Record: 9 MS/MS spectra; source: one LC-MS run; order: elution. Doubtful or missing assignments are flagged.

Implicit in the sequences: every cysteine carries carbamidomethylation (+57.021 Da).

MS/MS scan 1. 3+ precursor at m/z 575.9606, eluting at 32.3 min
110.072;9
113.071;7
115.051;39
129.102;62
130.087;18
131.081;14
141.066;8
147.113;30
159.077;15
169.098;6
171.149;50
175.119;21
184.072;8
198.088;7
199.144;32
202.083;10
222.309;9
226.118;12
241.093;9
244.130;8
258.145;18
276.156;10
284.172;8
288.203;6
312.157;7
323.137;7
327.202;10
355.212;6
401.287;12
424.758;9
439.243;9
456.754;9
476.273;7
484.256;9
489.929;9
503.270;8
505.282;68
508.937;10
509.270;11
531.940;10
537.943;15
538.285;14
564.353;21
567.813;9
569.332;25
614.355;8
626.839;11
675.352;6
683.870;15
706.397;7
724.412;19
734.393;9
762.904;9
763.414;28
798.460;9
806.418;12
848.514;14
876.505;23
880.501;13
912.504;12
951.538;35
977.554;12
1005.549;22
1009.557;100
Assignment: [+43.0058]-ASGTNDKPGGPHYILR (secure, 99%)
Backbone bonds with an ion: 13 of 15 | Protein's organism: Homo sapiens
Explained peaks: 110.072 immonium H | 115.051 b1 | 175.119 y1 | 184.072 b2-18 | 202.083 b2 | 241.093 b3-18 | 288.203 y2 | 401.287 y3 | 456.754 y8^2 | 489.929 y13^3 | 505.282 y9^2 | 508.937 y14^3 | 509.270 y14^3 iso1 | 537.943 y15^3 | 564.353 y4 | 569.332 y10^2 | 626.839 y11^2 | 675.352 y12-17^2 | 683.870 y12^2 | 734.393 y13^2 | 762.904 y14^2 | 798.460 y6 | 806.418 y15^2 | 912.504 y8 | 1009.557 y9

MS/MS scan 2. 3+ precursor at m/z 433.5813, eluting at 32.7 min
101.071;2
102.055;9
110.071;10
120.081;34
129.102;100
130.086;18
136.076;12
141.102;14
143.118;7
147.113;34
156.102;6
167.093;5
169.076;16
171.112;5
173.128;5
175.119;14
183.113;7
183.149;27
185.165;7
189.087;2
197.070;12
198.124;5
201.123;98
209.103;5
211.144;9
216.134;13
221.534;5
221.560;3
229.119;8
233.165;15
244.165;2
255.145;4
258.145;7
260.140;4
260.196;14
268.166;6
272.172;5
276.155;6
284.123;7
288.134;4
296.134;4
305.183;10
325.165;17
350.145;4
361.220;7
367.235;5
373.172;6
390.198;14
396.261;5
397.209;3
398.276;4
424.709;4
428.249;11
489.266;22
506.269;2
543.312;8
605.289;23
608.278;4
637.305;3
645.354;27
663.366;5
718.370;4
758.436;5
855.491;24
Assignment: DLSKPIGVVNEK (secure, 99%)
Backbone bonds with an ion: 8 of 11 | Protein's organism: Homo sapiens
Explained peaks: 102.055 immonium E | 129.102 y1-18 | 130.086 y1-17 | 147.113 y1 | 201.123 a2 | 229.119 b2 | 258.145 y2-18 | 268.166 internal PIG | 276.155 y2 | 367.235 internal PIGV | 373.172 y3-17 | 390.198 y3 | 396.261 internal KPIG | 428.249 y8^2 | 489.266 y4 | 645.354 y6 | 758.436 y7 | 855.491 y8

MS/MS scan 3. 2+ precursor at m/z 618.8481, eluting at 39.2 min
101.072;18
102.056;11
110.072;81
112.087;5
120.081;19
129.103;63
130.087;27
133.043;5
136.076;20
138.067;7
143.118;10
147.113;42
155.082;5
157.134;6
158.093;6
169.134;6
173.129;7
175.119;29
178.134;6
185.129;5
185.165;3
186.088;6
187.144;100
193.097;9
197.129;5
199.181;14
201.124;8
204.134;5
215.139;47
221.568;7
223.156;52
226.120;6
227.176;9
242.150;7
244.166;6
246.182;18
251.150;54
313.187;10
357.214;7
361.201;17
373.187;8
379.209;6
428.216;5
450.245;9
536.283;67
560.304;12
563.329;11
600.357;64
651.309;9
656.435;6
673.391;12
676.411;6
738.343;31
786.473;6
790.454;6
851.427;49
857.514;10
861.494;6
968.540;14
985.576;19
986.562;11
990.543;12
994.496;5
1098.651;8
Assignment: HLQAILGGAEVK selected as M+1 (probable, 90%)
Backbone bonds with an ion: 10 of 11 | Protein's organism: Homo sapiens
Explained peaks: 101.072 immonium Q | 102.056 immonium E | 110.072 immonium H | 129.103 y1-18 | 130.087 y1-17 | 147.113 y1 | 186.088 internal GGA | 223.156 a2 | 246.182 y2 | 251.150 b2 | 313.187 internal LQA | 357.214 y3-18 | 361.201 b3-18 | 379.209 b3 | 450.245 b4 | 560.304 y6 | 563.329 b5 | 673.391 y7 | 676.411 b6 | 786.473 y8 | 790.454 b8 | 857.514 y9 | 861.494 b9 | 968.540 y10-17 | 985.576 y10 | 990.543 b10 | 1098.651 y11

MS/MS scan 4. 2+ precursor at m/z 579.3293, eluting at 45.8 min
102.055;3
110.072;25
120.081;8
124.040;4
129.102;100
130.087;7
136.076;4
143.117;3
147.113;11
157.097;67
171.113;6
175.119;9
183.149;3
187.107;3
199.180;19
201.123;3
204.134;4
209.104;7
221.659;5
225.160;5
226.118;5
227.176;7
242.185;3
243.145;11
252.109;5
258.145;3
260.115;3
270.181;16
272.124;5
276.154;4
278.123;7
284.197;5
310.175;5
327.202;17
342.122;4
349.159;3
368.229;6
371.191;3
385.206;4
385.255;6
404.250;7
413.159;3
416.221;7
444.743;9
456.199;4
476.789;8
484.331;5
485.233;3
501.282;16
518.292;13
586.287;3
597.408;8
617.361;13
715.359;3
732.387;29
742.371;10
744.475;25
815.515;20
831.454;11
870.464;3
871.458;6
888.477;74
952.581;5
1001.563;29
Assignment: [+43.0058]-IIGVDVNKEK (secure, 99%)
Backbone bonds with an ion: 9 of 9 | Protein's organism: Homo sapiens
Explained peaks: 102.055 immonium E | 129.102 a1 | 130.087 y1-17 | 143.117 internal IG-28 | 147.113 y1 | 157.097 b1 | 171.113 internal IG | 242.185 a2 | 243.145 internal NK | 258.145 y2-18 | 270.181 b2 | 272.124 internal GVD | 276.154 y2 | 327.202 b3 | 371.191 internal GVDV | 385.206 internal IGVD | 404.250 y3 | 444.743 y8^2 | 501.282 y9^2 | 518.292 y4 | 617.361 y5 | 715.359 y6-17 | 732.387 y6 | 831.454 y7 | 870.464 y8-18 | 871.458 y8-17 | 888.477 y8 | 1001.563 y9

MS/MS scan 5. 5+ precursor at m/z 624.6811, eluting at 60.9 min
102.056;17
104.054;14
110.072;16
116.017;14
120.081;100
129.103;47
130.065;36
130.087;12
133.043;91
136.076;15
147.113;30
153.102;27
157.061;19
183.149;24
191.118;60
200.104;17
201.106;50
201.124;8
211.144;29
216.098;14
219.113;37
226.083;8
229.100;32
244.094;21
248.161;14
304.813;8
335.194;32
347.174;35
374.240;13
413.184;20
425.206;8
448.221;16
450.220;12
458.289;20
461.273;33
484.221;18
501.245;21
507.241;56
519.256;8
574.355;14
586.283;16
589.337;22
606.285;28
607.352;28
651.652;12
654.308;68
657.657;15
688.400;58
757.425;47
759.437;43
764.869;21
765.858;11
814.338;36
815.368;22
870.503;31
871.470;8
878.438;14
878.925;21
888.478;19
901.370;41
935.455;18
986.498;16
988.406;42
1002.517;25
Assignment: LPMPNLKDELHHSGWNTCSSCFGDSTK selected as M+1 (favoured, 75%); alternatively LPMPNLKDELHHSGWN[+0.9840]TCSSCFGDSTK (outside chance, 10%); alternatively LPMPN[+0.9840]LKDELHHSGWNTCSSCFGDSTK (outside chance, 5%)
Protein's organism: Homo sapiens
Explained peaks, taking the likeliest candidate: 102.056 immonium E | 104.054 immonium M | 110.072 immonium H | 120.081 immonium F | 129.103 y1-18 | 130.087 y1-17 | 133.043 immonium C(cam) | 147.113 y1 | 183.149 a2 | 211.144 b2 | 248.161 y2 | 335.194 y3 | 450.220 y4 | 507.241 y5 | 654.308 y6 | 657.657 b17^3 | 814.338 y7 | 878.438 b15^2 | 901.370 y8 | 935.455 b16^2 | 988.406 y9

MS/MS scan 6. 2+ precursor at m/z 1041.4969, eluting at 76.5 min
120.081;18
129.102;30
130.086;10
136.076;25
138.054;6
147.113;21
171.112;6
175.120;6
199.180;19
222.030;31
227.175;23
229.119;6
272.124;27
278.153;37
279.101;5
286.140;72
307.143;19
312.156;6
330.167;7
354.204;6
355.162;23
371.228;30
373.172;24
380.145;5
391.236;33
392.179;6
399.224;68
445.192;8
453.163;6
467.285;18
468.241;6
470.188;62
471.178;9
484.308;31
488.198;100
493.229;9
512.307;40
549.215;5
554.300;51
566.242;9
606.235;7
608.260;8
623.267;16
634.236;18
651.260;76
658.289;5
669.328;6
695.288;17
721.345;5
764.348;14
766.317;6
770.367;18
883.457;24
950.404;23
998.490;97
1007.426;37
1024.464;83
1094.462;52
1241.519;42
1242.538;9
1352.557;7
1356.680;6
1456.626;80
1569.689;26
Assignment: LGDLLISQFSGPSAEQMCK selected as M+1 (probable, 90%)
Backbone bonds with an ion: 14 of 18 | Protein's organism: Homo sapiens
Explained peaks: 120.081 immonium F | 129.102 y1-18 | 130.086 y1-17 | 147.113 y1 | 171.112 b2 | 286.140 b3 | 307.143 y2 | 371.228 a4 | 399.224 b4 | 512.307 b5 | 549.215 y4-17 | 566.242 y4 | 695.288 y5 | 766.317 y6 | 950.404 y8 | 1007.426 y9 | 1094.462 y10 | 1241.519 y11 | 1352.557 y12-17 | 1456.626 y13 | 1569.689 y14

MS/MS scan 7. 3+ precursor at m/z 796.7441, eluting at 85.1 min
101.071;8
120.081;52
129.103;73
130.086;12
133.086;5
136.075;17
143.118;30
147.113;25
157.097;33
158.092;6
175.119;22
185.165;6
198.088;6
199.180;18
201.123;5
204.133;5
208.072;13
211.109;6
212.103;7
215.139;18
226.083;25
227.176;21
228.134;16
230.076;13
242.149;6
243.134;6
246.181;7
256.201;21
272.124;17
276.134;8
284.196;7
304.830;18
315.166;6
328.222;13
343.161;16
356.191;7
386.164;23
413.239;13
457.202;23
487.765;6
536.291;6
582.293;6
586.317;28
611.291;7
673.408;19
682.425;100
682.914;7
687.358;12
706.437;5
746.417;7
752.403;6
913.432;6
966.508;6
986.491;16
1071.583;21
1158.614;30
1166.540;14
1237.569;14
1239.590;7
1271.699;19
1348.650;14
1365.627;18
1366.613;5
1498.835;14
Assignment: [+43.0058]-LDNASAFQGAVISPHYDSLLVK (secure, 99%)
Backbone bonds with an ion: 11 of 21 | Protein's organism: Homo sapiens
Explained peaks: 101.071 immonium Q | 120.081 immonium F | 129.103 a1 | 130.086 y1-17 | 136.075 immonium Y | 147.113 y1 | 157.097 b1 | 228.134 internal GAV | 246.181 y2 | 272.124 b2 | 284.196 internal AVI | 356.191 internal QGAV | 386.164 b3 | 457.202 b4 | 487.765 y8^2 | 536.291 y9^2 | 966.508 y18^2 | 1071.583 y9 | 1158.614 y10 | 1271.699 y11 | 1498.835 y14

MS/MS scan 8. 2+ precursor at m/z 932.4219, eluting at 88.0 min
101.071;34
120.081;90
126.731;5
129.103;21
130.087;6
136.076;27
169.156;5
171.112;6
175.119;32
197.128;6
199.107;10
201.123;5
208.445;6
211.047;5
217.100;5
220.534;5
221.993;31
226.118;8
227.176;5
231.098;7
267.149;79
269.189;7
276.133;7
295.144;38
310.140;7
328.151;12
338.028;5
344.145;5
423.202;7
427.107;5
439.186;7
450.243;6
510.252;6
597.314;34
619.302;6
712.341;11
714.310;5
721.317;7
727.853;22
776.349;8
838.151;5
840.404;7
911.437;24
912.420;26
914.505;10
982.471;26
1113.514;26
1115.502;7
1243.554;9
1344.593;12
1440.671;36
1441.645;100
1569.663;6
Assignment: FFQ[+0.9840]PTEMAAQDFFQR (favoured, 65%); alternatively FFQPTEMAAQDFFQR selected as M+1 (outside chance, 30%); alternatively FFQPTEMAAQ[+0.9840]DFFQR (outside chance, 5%)
Protein's organism: Homo sapiens
Explained peaks, taking the likeliest candidate: 101.071 immonium Q | 120.081 immonium F | 171.112 internal PT-28 | 175.119 y1 | 199.107 internal PT | 231.098 internal TE | 267.149 a2 | 276.133 internal FQ | 295.144 b2 | 310.140 internal Q[+0.9840]PT-18 | 328.151 internal Q[+0.9840]PT | 423.202 internal FFQ | 450.243 y3 | 597.314 y4 | 712.341 y5 | 776.349 y13-18^2 | 840.404 y6 | 911.437 y7 | 982.471 y8 | 1113.514 y9

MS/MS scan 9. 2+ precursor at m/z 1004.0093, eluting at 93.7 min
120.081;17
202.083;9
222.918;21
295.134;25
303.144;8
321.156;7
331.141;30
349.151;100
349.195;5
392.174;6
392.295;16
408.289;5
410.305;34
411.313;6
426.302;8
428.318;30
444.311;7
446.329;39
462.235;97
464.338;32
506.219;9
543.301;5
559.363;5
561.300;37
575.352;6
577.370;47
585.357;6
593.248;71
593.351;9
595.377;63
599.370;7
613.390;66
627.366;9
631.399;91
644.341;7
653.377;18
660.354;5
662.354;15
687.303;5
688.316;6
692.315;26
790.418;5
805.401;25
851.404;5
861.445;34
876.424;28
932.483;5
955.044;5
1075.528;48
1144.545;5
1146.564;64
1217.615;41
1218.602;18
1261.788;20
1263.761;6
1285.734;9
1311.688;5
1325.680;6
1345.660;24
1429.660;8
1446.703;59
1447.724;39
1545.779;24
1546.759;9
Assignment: [+43.0058]-GTFLVTQAAAQALVSNGCR (secure, 99%)
Backbone bonds with an ion: 14 of 18 | Protein's organism: Homo sapiens
Explained peaks: 120.081 immonium F | 202.083 b2 | 321.156 a3 | 331.141 b3-18 | 349.151 b3 | 392.174 y3 | 462.235 b4 | 506.219 y4 | 543.301 b5-18 | 561.300 b5 | 593.248 y5 | 644.341 b6-18 | 662.354 b6 | 692.315 y6 | 790.418 b7 | 805.401 y7 | 861.445 b8 | 876.424 y8 | 932.483 b9 | 1075.528 y10 | 1146.564 y11 | 1217.615 y12 | 1345.660 y13 | 1429.660 y14-17 | 1446.703 y14 | 1545.779 y15

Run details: Sample organism: Homo sapiens. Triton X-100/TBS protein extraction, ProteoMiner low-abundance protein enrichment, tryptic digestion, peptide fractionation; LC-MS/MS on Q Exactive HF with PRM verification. Protease: trypsin. Frag. method: HCD.